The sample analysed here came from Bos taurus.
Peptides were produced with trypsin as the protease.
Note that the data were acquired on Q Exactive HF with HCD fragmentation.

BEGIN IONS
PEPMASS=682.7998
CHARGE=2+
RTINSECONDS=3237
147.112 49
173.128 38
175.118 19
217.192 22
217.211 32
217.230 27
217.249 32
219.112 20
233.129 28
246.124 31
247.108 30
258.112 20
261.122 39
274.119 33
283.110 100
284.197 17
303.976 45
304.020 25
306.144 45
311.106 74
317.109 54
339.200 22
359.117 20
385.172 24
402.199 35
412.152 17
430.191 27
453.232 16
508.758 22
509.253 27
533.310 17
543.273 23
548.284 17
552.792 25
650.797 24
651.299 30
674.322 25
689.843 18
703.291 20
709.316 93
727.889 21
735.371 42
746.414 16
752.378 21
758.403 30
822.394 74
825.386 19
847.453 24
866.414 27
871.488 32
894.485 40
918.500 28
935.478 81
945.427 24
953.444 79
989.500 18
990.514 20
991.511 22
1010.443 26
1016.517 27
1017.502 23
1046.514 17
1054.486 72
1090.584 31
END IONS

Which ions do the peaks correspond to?
y1 +K 147.11
y4 +C[Carbamidomethyl]LI 533.31
y6 +SD 735.37
y7 +M 866.41
y8 +S 953.44
y9 +T 1054.49
b2 +M[Oxidation]Y 311.11
b3 +T 412.15
b2-CH4SO 247.11
a2 283.11
prec-CH4SO 2+ 650.80
prec-CH4SO 2+ isotope 651.30

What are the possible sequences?
M[Oxidation]YTSMSDC[Carbamidomethyl]LIK [0.99]

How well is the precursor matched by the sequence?
That is an error of +2.1 ppm, since the calculated m/z is 682.7984.